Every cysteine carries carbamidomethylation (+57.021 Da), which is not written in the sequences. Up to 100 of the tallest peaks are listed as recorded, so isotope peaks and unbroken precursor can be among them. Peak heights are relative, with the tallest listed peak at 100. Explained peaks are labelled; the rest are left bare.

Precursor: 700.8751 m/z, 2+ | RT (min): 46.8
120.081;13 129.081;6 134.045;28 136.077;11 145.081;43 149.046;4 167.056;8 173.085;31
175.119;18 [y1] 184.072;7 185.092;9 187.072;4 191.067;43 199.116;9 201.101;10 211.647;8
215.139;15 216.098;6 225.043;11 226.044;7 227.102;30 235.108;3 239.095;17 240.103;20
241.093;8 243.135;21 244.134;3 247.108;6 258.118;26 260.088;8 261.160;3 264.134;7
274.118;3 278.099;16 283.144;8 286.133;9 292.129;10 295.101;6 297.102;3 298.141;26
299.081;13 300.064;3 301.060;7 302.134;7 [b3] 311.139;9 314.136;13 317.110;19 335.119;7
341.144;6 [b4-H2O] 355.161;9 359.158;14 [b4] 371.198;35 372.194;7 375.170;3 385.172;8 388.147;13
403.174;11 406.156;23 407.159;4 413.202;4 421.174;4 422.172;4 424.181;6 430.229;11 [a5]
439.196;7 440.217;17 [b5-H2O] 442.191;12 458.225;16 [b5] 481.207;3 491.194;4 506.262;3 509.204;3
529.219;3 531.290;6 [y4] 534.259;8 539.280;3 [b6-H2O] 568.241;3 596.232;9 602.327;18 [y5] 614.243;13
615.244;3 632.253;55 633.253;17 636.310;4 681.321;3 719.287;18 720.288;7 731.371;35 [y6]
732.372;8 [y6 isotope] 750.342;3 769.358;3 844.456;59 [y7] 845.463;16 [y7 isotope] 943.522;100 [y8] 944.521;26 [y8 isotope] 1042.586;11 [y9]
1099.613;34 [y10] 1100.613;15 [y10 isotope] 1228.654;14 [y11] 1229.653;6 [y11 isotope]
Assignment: TAEGVVIEAQLDR - 0.99
Modifications: none | Formula: C59H101N17O22 | Calculated monoisotopic mass: 1399.7307 Da | Precursor mass error: +3.5 ppm | Share of listed intensity explained: 33% | Bond coverage: 9 of 12 | Protein match: Translation initiation factor IF-2 (infB, Q57AA0) | Position in protein: 632-644 | Taxon: Brucella abortus | Neutral mass: 1399.736 Da | Order taken from the database: T1-A2, Q10-D12
Probably co-isolated: LEQYFSPEAGSGD/2 at m/z 700.31, with y1 134.05, y2 191.07, b2 243.14, y3 278.10, y4 335.12, y5 406.16, b4 534.26, y7 632.25, b5 681.32, y8 719.29

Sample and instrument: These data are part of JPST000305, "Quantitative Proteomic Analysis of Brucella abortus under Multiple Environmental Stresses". The material is from Brucella abortus. Recorded for this sample: strain: 104-M; material: cells. The peptides come from proteins digested with trypsin. Instrument = Q Exactive.